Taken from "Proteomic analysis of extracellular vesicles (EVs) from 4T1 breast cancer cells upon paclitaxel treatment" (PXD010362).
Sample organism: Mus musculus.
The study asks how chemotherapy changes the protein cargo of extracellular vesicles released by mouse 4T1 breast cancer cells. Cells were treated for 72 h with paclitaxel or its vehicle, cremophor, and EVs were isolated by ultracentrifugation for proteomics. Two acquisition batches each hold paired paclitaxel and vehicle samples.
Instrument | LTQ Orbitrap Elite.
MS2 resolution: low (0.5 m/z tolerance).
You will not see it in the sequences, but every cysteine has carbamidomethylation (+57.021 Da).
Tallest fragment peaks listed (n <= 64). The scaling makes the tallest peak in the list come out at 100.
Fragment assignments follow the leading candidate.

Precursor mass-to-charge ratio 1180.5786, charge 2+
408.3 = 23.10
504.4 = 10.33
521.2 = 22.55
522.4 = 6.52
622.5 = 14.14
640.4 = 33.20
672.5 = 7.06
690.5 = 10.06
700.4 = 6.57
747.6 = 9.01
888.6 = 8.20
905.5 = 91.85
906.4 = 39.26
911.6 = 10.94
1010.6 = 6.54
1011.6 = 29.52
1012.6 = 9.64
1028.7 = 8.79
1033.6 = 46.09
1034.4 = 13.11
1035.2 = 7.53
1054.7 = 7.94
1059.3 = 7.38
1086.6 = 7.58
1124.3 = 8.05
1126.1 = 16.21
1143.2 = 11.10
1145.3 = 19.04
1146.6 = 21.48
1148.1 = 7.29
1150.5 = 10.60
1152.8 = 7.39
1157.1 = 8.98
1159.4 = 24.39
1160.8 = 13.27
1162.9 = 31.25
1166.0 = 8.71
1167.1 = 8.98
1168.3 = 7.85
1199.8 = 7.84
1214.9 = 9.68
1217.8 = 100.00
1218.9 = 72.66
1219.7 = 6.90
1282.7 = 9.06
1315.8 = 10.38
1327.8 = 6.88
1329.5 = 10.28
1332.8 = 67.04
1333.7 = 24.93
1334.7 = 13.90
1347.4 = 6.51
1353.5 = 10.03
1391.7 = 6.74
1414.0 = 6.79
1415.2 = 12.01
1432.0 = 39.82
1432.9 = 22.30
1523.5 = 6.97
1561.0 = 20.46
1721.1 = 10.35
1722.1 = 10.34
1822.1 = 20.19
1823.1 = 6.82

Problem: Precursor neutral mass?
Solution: That works out to 2359.143 Da: (m/z − 1.00728) × 2.

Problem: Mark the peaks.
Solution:
| m/z | ion |
|---|---|
| 504.4 | y4 |
| 747.6 | y6 +NE |
| 905.5 | y8 +GT |
| 1033.6 | y9 +K |
| 1146.6 | y10 +L |
| 1217.8 | y11 +A |
| 1332.8 | y12 +D |
| 1432.0 | y13 +V |
| 1561.0 | y14 +E |
| 1721.1 | y15 +C |
| 1822.1 | y16 +T |
| 640.4 | b6 |
| 1028.7 | b9 +CEV |
| 1327.8 | b12 +DAL |
| 888.6 | y8-NH3 |
| 1199.8 | y11-H2O |
| 1315.8 | y12-NH3 |
| 1414.0 | y13-H2O |
| 408.3 | b4-H2O |
| 521.2 | b5-H2O |
| 622.5 | b6-H2O |
| 1010.6 | b9-H2O |
| 911.6 | b8-H2O or y16^2+ |
| 1011.6 | b9-NH3 or y18^2+ |
| 906.4 | y8 isotope |
| 1218.9 | y11 isotope |
| 1333.7 | y12 isotope |
| 1432.9 | y13 isotope |
| 1722.1 | y15 isotope |
| 1823.1 | y16 isotope |

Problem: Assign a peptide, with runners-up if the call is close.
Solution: [Ammonia-loss]-QVQSLTCEVDALKGTNESLER
Estimated confidence: confident, 99%

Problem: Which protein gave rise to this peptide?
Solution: Vimentin (Vim, P20152), residues 322 to 342.